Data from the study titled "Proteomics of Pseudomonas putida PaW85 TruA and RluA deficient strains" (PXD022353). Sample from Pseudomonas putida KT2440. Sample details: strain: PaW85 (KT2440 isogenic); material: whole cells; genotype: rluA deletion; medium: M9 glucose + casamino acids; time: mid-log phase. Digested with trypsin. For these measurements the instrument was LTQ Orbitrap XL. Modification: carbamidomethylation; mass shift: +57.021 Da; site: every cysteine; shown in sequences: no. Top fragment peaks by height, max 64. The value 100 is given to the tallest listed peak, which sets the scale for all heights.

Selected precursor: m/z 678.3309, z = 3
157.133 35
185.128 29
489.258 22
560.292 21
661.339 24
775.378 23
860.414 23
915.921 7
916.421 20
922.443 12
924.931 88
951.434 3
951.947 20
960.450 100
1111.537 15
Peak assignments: 489.258 (y3) | 560.292 (y4) | 661.339 (y5) | 775.378 (y6) | 922.443 (y7) | 860.414 (y14^2+) | 924.931 (y15^2+) | 960.450 (y16^2+) | 185.128 (b2) | 1111.537 (b10) | 915.921 (y15-H2O^2+) | 916.421 (y15-NH3^2+) | 951.434 (y16-H2O^2+) | 951.947 (y16-NH3^2+) | 157.133 (a2)
Matches:
1. IAEERPQTGEFNTAWQR (prob. 99%)
Chemical formula: C88H133N27O29 | Bonds covered: 8 of 16 | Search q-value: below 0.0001 | Protein's organism: Pseudomonas putida | Observed mass: 2031.971 Da | Order not shown by the fragments: E4-E10, W15-R17